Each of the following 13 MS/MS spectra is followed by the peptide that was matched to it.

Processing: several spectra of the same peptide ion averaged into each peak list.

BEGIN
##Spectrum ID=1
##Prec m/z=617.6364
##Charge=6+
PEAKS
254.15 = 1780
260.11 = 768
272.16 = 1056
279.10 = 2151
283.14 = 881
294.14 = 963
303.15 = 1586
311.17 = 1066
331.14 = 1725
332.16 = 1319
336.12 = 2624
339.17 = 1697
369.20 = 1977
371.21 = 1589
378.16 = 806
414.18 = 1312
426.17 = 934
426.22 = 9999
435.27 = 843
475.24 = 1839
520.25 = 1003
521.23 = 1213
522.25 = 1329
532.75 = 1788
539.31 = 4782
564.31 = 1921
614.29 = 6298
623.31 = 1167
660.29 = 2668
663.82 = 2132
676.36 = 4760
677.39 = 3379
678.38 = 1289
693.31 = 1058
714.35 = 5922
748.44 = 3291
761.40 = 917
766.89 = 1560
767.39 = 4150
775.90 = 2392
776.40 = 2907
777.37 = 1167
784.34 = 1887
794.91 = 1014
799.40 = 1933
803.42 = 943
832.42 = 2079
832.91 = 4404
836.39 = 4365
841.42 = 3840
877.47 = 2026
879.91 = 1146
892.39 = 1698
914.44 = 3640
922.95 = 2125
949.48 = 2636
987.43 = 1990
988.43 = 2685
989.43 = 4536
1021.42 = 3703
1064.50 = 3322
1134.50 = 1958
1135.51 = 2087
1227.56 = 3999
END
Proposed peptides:
1) QKEEFKPIHAGEVGMYVC[+57.0215]GITVYDLC[+57.0215]HIGHGR, probability 90%
Calculated mass: 3699.7749 Da
Annotated peaks: 369.20 = y3, 426.22 = y4, 539.31 = y5, 676.36 = y6, 836.39 = y7, 949.48 = y8, 475.24 = y8^2+, 1064.50 = y9, 532.75 = y9^2+, 1227.56 = y10, 614.29 = y10^2+, 663.82 = y11^2+, 714.35 = y12^2+, 799.40 = y14^2+, 775.90 = b14^2+, 841.42 = b15^2+, 922.95 = b16^2+, 766.89 = b14-H2O^2+, 767.39 = b14-NH3^2+, 832.42 = b15-H2O^2+, 832.91 = b15-NH3^2+, 914.44 = b16-NH3^2+, 254.15 = int GIT-H2O, 260.11 = int VC[+57.0215], 272.16 = int GIT, 279.10 = int YD, 331.14 = int C[+57.0215]GI, 378.16 = int VYD, 776.40 = b14^2+ iso1

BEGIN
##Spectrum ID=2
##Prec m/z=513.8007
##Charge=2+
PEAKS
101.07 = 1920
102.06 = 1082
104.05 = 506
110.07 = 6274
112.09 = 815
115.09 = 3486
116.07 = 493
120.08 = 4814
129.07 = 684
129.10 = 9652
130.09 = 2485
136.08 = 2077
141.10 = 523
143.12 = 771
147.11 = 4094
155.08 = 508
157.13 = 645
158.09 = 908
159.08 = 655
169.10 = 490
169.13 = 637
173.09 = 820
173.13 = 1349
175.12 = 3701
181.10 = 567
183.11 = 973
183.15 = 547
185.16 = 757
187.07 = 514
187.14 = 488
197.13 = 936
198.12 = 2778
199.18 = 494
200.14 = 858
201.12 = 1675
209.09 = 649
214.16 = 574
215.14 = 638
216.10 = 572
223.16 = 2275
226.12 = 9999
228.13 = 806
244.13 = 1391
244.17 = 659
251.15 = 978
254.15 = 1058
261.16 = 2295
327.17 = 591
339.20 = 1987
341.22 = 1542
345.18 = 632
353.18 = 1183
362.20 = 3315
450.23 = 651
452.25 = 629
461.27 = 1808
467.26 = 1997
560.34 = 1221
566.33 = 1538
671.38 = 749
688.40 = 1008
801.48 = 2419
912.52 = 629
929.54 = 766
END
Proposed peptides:
1) PQLQVVTNK, probability 99%
Calculated mass: 1025.5869 Da
Annotated peaks: 147.11 = y1, 261.16 = y2, 362.20 = y3, 461.27 = y4, 560.34 = y5, 688.40 = y6, 801.48 = y7, 929.54 = y8, 226.12 = b2, 339.20 = b3, 467.26 = b4, 566.33 = b5, 129.10 = y1-H2O, 130.09 = y1-NH3, 244.13 = y2-NH3, 345.18 = y3-NH3, 671.38 = y6-NH3, 912.52 = y8-NH3, 209.09 = b2-NH3, 450.23 = b4-NH3, 198.12 = a2, 173.13 = int VT-CO, 183.11 = int VT-H2O, 200.14 = int QV-CO, 201.12 = int VT, 216.10 = int TN, 228.13 = int QV, 341.22 = int LQV, 101.07 = Q immonium

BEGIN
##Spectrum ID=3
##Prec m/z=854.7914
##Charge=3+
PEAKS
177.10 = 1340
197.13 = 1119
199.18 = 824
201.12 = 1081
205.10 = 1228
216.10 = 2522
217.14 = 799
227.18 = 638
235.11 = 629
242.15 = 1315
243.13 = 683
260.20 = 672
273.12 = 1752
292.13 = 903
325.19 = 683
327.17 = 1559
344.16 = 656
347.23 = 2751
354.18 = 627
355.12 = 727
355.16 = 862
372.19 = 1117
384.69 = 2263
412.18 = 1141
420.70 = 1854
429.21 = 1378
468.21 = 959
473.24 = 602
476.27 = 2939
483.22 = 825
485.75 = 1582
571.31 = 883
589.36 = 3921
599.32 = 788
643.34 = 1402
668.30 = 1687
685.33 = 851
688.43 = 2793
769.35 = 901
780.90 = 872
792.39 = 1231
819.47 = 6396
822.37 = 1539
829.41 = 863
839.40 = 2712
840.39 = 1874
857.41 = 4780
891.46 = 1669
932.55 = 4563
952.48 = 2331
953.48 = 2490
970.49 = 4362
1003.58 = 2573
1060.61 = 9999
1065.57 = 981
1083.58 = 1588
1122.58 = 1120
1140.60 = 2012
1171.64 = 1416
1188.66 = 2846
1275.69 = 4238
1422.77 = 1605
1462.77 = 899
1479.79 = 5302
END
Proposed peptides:
1) QSGVGANATALIGFSQGAIMVLESIK, probability 99%
Calculated mass: 2561.3523 Da
Annotated peaks: 260.20 = y2, 347.23 = y3, 476.27 = y4, 589.36 = y5, 688.43 = y6, 819.47 = y7, 932.55 = y8, 1003.58 = y9, 1060.61 = y10, 1188.66 = y11, 1275.69 = y12, 1422.77 = y13, 1479.79 = y14, 216.10 = b2, 273.12 = b3, 372.19 = b4, 429.21 = b5, 685.33 = b8, 857.41 = b10, 970.49 = b11, 1083.58 = b12, 1140.60 = b13, 1171.64 = y11-NH3, 1462.77 = y14-NH3, 354.18 = b4-H2O, 355.16 = b4-NH3, 412.18 = b5-NH3, 483.22 = b6-NH3, 668.30 = b8-NH3, 769.35 = b9-NH3, 839.40 = b10-H2O, 840.39 = b10-NH3, 952.48 = b11-H2O, 953.48 = b11-NH3, 1065.57 = b12-H2O, 1122.58 = b13-H2O, 829.41 = a10, 177.10 = int GF-CO, 199.18 = int LI-CO, 201.12 = int SI, 205.10 = int GF, 227.18 = int LI, 235.11 = int FS, 242.15 = int GAI, 243.13 = int LE, 292.13 = int GFS, 344.16 = int SQGA, 473.24 = int MVLE

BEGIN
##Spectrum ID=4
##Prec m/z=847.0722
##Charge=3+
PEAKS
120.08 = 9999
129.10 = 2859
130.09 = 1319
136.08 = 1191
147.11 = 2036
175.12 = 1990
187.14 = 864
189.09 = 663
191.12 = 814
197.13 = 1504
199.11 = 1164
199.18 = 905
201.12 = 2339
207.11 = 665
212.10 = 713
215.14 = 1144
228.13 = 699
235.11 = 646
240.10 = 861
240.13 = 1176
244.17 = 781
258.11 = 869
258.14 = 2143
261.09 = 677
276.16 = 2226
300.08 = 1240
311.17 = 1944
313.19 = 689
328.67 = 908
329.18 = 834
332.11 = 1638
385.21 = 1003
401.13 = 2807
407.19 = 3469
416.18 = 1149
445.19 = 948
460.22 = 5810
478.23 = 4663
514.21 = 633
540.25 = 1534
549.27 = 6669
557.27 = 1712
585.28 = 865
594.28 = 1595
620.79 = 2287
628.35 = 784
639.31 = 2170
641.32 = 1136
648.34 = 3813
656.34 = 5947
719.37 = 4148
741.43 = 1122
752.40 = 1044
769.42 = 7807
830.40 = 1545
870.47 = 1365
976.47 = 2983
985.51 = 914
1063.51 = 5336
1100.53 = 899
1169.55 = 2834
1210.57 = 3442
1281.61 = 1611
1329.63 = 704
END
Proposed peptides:
1) PTFNPVITDDSAAFSEQAVAAMEK, probability 99%
Calculated mass: 2538.1948 Da
Annotated peaks: 147.11 = y1, 276.16 = y2, 407.19 = y3, 478.23 = y4, 549.27 = y5, 648.34 = y6, 719.37 = y7, 976.47 = y9, 1063.51 = y10, 1210.57 = y11, 1281.61 = y12, 641.32 = y12^2+, 199.11 = b2, 460.22 = b4, 557.27 = b5, 656.34 = b6, 769.42 = b7, 870.47 = b8, 985.51 = b9, 1100.53 = b10, 1329.63 = b13, 129.10 = y1-H2O, 130.09 = y1-NH3, 258.14 = y2-H2O, 830.40 = y8-NH3, 540.25 = b5-NH3, 639.31 = b6-NH3, 752.40 = b7-NH3, 1169.55 = b11-H2O, 628.35 = a6, 741.43 = a7, 187.14 = int IT-CO, 197.13 = int PV, 207.11 = int FS-CO, 212.10 = int NP, 215.14 = int IT, 235.11 = int FS, 240.10 = int EQ-H2O, 258.11 = int EQ, 261.09 = int ME, 311.17 = int NPV, 313.19 = int AVAA, 332.11 = int TDD, 416.18 = int SEQA, 445.19 = int ITDD, 120.08 = F immonium

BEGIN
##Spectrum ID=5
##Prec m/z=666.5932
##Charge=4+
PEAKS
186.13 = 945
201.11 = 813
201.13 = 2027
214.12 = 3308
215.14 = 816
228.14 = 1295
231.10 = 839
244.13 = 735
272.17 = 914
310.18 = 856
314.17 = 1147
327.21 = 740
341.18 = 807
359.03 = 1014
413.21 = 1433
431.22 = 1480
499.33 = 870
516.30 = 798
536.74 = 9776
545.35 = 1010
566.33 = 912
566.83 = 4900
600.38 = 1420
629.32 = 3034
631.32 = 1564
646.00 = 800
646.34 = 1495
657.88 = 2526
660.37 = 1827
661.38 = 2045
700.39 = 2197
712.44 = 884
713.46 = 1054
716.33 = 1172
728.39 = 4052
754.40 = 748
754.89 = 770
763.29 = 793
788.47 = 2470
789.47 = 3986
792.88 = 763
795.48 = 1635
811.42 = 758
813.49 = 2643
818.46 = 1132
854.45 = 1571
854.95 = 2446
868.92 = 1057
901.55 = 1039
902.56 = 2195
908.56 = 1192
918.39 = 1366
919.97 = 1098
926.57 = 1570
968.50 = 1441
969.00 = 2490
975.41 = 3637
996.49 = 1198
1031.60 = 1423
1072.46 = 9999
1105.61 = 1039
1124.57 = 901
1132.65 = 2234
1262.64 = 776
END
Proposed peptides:
1) QRTWGVPMSLFVHKDTEELHPR, probability 90%
Calculated mass: 2662.3438 Da
Annotated peaks: 272.17 = y2, 996.49 = y8, 1124.57 = y9, 631.32 = y10^2+, 754.40 = y12^2+, 854.45 = y14^2+, 919.97 = y15^2+, 968.50 = y16^2+, 646.00 = y16^3+, 629.32 = b5, 728.39 = b6, 700.39 = a6, 646.34 = y16^3+ iso1, 754.89 = y12^2+ iso1, 854.95 = y14^2+ iso1, 969.00 = y16^2+ iso1

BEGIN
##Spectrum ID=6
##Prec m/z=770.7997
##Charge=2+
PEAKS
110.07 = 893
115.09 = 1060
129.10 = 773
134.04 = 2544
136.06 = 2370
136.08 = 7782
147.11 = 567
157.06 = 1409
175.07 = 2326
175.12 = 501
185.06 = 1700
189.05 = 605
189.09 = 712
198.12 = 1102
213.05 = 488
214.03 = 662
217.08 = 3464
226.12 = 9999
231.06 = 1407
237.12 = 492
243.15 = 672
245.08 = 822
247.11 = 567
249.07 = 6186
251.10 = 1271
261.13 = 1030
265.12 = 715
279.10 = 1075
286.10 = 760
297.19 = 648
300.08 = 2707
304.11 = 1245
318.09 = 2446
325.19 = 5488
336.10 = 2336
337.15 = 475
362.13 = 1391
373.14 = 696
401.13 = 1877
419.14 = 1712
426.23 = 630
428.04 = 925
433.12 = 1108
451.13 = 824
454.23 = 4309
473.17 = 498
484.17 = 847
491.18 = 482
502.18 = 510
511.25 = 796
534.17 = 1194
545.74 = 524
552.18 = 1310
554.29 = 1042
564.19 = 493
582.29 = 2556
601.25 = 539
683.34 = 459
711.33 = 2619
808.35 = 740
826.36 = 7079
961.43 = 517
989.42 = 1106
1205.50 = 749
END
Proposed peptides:
1) PQVEGAEDYTDSDD, probability 99%
Calculated mass: 1539.5849 Da
Annotated peaks: 134.04 = y1, 249.07 = y2, 336.10 = y3, 451.13 = y4, 552.18 = y5, 226.12 = b2, 325.19 = b3, 454.23 = b4, 511.25 = b5, 582.29 = b6, 711.33 = b7, 826.36 = b8, 989.42 = b9, 1205.50 = b11, 231.06 = y2-H2O, 318.09 = y3-H2O, 433.12 = y4-H2O, 534.17 = y5-H2O, 808.35 = b8-H2O, 198.12 = a2, 297.19 = a3, 426.23 = a4, 554.29 = a6, 683.34 = a7, 961.43 = a9, 189.09 = int TD-CO, 217.08 = int TD, 237.12 = int YT-CO, 245.08 = int ED, 247.11 = int YT-H2O, 251.10 = int DY-CO, 265.12 = int YT, 279.10 = int DY, 286.10 = int TDS-H2O, 304.11 = int TDS, 373.14 = int GAED, 419.14 = int TDSD, 136.08 = Y immonium

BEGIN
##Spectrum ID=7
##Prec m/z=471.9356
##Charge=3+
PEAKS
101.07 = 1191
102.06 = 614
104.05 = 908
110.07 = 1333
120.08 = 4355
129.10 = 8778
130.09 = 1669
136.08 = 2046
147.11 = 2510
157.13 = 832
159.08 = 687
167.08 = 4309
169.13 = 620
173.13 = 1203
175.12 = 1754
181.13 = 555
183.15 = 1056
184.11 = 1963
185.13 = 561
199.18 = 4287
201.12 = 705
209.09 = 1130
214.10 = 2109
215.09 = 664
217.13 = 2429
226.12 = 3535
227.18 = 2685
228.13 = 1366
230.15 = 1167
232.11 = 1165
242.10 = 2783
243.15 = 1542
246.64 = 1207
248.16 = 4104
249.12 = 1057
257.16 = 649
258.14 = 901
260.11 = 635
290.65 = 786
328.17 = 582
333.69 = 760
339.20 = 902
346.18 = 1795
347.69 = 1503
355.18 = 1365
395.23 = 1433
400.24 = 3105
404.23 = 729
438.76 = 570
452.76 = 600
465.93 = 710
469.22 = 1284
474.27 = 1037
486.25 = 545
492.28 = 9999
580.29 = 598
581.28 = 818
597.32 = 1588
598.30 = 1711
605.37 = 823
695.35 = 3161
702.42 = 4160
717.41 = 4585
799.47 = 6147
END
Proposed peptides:
1) QMLNKPPLPFTK, probability 99%
Calculated mass: 1412.7850 Da
Annotated peaks: 147.11 = y1, 248.16 = y2, 395.23 = y3, 492.28 = y4, 246.64 = y4^2+, 605.37 = y5, 702.42 = y6, 799.47 = y7, 400.24 = y7^2+, 260.11 = b2, 129.10 = y1-H2O, 130.09 = y1-NH3, 230.15 = y2-H2O, 474.27 = y4-H2O, 242.10 = b2-H2O, 355.18 = b3-H2O, 469.22 = b4-H2O, 597.32 = b5-H2O, 598.30 = b5-NH3, 695.35 = b6-NH3, 347.69 = b6-H2O^2+, 452.76 = b8-H2O^2+, 101.07 = a1, 232.11 = a2, 465.93 = precursor-H2O^3+, 228.13 = int LN, 243.15 = int NK, 249.12 = int FT, 328.17 = int PFT-H2O, 346.18 = int PFT, 104.05 = M immonium, 120.08 = F immonium

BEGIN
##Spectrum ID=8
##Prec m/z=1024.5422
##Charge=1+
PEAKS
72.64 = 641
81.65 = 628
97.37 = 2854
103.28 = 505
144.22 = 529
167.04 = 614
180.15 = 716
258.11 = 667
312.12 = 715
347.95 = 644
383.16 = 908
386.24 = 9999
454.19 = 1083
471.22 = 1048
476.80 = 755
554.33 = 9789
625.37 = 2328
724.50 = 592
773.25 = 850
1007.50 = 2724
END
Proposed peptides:
1) QEAAAPAPAAK, probability 90%
Calculated mass: 1023.5349 Da
Annotated peaks: 386.24 = y4, 554.33 = y6, 625.37 = y7, 258.11 = b2, 471.22 = b5, 454.19 = b5-NH3

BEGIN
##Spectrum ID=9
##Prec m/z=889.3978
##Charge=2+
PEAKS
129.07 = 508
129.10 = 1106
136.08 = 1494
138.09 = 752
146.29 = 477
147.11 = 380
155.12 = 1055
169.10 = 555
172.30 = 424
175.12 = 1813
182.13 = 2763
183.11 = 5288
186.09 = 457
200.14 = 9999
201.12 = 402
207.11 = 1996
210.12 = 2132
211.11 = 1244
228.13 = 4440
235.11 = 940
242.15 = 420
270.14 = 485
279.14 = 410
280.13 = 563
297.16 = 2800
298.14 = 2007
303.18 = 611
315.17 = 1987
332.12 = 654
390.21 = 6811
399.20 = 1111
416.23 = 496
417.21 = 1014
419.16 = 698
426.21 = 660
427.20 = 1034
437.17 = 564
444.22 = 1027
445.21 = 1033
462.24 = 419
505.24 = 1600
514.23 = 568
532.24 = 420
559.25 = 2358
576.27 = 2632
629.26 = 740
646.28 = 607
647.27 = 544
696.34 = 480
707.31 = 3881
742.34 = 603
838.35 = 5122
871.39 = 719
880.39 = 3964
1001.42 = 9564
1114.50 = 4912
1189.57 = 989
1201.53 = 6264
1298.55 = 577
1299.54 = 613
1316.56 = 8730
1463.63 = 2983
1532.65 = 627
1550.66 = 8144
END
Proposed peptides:
1) QVSFN[+0.9840]SIYMMADSGAR, probability 99%
Calculated mass: 1776.7811 Da
Annotated peaks: 175.12 = y1, 303.18 = y3, 390.21 = y4, 505.24 = y5, 576.27 = y6, 707.31 = y7, 838.35 = y8, 1001.42 = y9, 1114.50 = y10, 1201.53 = y11, 1316.56 = y12, 1463.63 = y13, 1550.66 = y14, 228.13 = b2, 315.17 = b3, 462.24 = b4, 1532.65 = b14, 1298.55 = y12-H2O, 1299.54 = y12-NH3, 210.12 = b2-H2O, 211.11 = b2-NH3, 297.16 = b3-H2O, 298.14 = b3-NH3, 444.22 = b4-H2O, 445.21 = b4-NH3, 559.25 = b5-H2O, 646.28 = b6-H2O, 647.27 = b6-NH3, 200.14 = a2, 880.39 = precursor-H2O^2+, 129.07 = int GA, 183.11 = int SI-H2O, 201.12 = int SI, 207.11 = int SF-CO, 235.11 = int SF, 437.17 = int SFN[+0.9840]S, 136.08 = Y immonium

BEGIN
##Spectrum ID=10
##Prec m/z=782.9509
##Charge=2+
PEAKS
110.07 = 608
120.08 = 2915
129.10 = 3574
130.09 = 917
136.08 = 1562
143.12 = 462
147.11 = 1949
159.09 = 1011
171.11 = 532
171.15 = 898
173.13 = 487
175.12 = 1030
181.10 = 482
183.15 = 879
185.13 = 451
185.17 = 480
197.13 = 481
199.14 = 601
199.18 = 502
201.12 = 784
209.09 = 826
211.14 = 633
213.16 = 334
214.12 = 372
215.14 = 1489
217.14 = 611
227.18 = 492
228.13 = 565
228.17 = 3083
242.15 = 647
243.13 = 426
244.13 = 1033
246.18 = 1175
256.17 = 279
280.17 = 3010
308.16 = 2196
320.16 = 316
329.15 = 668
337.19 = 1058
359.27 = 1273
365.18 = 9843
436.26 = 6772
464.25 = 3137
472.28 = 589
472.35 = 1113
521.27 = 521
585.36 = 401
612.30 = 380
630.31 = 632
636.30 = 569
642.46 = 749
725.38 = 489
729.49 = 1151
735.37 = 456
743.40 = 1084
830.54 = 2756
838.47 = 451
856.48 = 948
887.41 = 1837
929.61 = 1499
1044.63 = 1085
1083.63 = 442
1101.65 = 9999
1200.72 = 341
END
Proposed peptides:
1) Q[-17.0265]PVGVGDVTSGLLLVK, probability 99%
Calculated mass: 1563.8872 Da
Annotated peaks: 147.11 = y1, 246.18 = y2, 359.27 = y3, 472.35 = y4, 642.46 = y6, 729.49 = y7, 830.54 = y8, 929.61 = y9, 1044.63 = y10, 1101.65 = y11, 1200.72 = y12, 209.09 = b2, 308.16 = b3, 365.18 = b4, 464.25 = b5, 521.27 = b6, 636.30 = b7, 735.37 = b8, 129.10 = y1-H2O, 130.09 = y1-NH3, 228.17 = y2-H2O, 1083.63 = y11-H2O, 181.10 = a2, 280.17 = a3, 337.19 = a4, 436.26 = a5, 143.12 = int GL-CO, 171.11 = int GL, 173.13 = int VT-CO, 185.17 = int LV-CO, 197.13 = int PV, 199.18 = int LL-CO, 201.12 = int VT, 213.16 = int LV, 214.12 = int GVG, 227.18 = int LL, 256.17 = int VGV, 329.15 = int GVGD

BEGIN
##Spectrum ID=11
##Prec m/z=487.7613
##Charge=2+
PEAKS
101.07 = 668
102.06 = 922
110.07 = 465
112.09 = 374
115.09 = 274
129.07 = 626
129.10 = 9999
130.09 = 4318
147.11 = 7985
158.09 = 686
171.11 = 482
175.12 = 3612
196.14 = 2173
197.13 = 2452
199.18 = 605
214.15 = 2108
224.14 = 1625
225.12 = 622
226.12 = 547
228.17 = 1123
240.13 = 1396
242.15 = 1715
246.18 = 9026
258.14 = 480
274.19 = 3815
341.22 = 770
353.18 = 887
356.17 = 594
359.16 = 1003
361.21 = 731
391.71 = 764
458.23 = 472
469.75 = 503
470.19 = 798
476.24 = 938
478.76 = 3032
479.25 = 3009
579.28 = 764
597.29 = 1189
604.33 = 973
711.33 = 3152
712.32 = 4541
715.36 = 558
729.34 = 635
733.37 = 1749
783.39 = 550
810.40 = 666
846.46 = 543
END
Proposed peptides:
1) QLEKDDVK, probability 99%
Calculated mass: 973.5080 Da
Annotated peaks: 147.11 = y1, 246.18 = y2, 361.21 = y3, 476.24 = y4, 604.33 = y5, 733.37 = y6, 846.46 = y7, 242.15 = b2, 729.34 = b6, 129.10 = y1-H2O, 130.09 = y1-NH3, 228.17 = y2-H2O, 458.23 = y4-H2O, 715.36 = y6-H2O, 224.14 = b2-H2O, 225.12 = b2-NH3, 353.18 = b3-H2O, 597.29 = b5-NH3, 711.33 = b6-H2O, 712.32 = b6-NH3, 356.17 = b6-H2O^2+, 810.40 = b7-H2O, 101.07 = a1, 214.15 = a2, 478.76 = precursor-H2O^2+, 479.25 = precursor-NH3^2+, 240.13 = int EK-H2O, 258.14 = int EK, 359.16 = int KDD, 102.06 = E immonium

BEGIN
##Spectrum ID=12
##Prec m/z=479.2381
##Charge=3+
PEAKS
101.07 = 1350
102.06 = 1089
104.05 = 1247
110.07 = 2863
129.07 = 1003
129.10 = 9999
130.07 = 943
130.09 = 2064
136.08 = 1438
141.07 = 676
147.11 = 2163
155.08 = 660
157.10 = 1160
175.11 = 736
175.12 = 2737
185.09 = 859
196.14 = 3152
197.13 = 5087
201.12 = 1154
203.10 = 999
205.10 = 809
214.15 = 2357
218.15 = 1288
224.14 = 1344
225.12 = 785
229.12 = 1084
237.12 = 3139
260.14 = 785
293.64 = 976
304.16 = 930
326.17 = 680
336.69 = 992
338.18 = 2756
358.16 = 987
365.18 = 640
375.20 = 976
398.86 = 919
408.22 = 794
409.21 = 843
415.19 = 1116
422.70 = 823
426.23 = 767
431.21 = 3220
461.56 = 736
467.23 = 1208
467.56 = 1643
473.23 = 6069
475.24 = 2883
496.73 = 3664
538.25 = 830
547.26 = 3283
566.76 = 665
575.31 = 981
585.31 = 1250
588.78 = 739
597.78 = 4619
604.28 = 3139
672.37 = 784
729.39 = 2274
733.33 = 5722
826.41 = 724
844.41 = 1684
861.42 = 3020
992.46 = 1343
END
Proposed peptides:
1) QLTTMKEEHYR, probability 99%
Calculated mass: 1434.6925 Da
Annotated peaks: 175.12 = y1, 338.18 = y2, 475.24 = y3, 604.28 = y4, 733.33 = y5, 861.42 = y6, 431.21 = y6^2+, 992.46 = y7, 496.73 = y7^2+, 547.26 = y8^2+, 365.18 = y8^3+, 597.78 = y9^2+, 398.86 = y9^3+, 293.64 = y4-H2O^2+, 358.16 = y5-H2O^2+, 422.70 = y6-NH3^2+, 538.25 = y8-H2O^2+, 588.78 = y9-H2O^2+, 224.14 = b2-H2O, 225.12 = b2-NH3, 326.17 = b3-NH3, 426.23 = b4-H2O, 101.07 = a1, 214.15 = a2, 473.23 = precursor-H2O^3+, 175.11 = int TT-CO, 185.09 = int TT-H2O, 203.10 = int TT, 260.14 = int MK, 102.06 = E immonium, 104.05 = M immonium, 110.07 = H immonium, 136.08 = Y immonium

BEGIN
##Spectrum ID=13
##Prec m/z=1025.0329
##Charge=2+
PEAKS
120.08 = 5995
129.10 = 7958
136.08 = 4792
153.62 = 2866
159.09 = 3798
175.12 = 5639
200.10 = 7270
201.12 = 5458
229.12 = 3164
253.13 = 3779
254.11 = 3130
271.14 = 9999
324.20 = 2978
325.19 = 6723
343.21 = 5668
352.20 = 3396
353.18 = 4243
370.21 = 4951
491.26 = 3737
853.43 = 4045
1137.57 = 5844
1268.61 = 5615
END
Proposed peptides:
1) QAAVLGAGIMGGGIAYQSAWK, probability 90%
Calculated mass: 2048.0513 Da
Annotated peaks: 491.26 = y4, 853.43 = y7, 1137.57 = y11, 1268.61 = y12, 200.10 = b2, 271.14 = b3, 370.21 = b4, 129.10 = y1-H2O, 253.13 = b3-H2O, 254.11 = b3-NH3, 352.20 = b4-H2O, 353.18 = b4-NH3, 136.08 = Y immonium, 159.09 = W immonium

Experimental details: Sample from Escherichia coli. Fragmentation | HCD.